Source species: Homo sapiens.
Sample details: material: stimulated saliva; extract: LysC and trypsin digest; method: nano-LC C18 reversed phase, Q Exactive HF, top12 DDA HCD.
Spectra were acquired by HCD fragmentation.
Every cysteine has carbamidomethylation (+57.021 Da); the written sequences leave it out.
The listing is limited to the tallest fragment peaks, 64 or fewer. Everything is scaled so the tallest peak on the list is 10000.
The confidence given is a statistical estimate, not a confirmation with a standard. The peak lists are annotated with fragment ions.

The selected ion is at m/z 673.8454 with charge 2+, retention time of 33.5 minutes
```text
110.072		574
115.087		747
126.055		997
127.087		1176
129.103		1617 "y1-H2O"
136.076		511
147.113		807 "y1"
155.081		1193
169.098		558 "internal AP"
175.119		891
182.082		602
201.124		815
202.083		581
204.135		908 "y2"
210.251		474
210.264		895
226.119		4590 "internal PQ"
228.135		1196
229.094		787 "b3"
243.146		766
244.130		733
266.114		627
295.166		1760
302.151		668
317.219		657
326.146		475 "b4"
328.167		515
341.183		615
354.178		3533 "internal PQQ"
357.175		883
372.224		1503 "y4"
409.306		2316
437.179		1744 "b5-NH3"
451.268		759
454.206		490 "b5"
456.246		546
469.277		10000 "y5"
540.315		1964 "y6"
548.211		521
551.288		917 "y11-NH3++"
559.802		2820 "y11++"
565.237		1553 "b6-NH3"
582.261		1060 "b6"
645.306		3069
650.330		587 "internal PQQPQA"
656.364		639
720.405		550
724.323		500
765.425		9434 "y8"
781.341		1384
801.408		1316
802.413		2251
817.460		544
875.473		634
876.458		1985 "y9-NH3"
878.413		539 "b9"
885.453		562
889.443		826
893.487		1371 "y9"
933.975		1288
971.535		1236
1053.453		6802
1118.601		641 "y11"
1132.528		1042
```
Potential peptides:
#1 GGNPQQPQAPPAGK (99%)
PTMs: none
Elemental formula: C57H91N19O19
Theoretical neutral mass: 1345.6739 Da
Explained intensity: 53%
Cleavages seen: 9 of 13
From protein: Basic salivary proline-rich protein 4 (PRB4, P10163)
Organism: Homo sapiens
Precursor neutral mass: 1345.676 Da